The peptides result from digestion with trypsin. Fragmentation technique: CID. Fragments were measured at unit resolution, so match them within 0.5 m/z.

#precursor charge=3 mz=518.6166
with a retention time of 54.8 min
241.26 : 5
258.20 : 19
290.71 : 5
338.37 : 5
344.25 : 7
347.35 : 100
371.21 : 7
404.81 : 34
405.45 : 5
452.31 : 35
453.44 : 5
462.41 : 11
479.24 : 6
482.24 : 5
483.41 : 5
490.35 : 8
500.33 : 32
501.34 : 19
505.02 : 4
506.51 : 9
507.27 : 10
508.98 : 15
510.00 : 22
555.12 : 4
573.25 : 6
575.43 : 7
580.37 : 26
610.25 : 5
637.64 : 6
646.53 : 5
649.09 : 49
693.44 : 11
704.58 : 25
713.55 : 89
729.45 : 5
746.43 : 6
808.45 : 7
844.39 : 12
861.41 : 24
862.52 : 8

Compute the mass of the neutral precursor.
1552.828 Da; that is (m/z − 1.00728) times 3.

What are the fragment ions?
452.31 -> y3 +NYR, 580.37 -> y4 +K, 290.71 -> y4++, 693.44 -> y5 +I, 347.35 -> y5++, 808.45 -> y6 +D, 404.81 -> y6++, 462.41 -> y7++ +D, 575.43 -> y9++ +LL, 649.09 -> y10++ +F, 713.55 -> y11++ +E, 258.20 -> b2 +KE, 746.43 -> b6, 861.41 -> b7 +D, 510.00 -> y8-H2O++, 704.58 -> y11-H2O++, 500.33 -> b4-H2O, 729.45 -> b6-NH3, 844.39 -> b7-NH3, 490.35 -> a4, 453.44 -> y3 13C, 862.52 -> b7 13C

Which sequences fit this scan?
1) KEFLLDDIKNYR [0.99]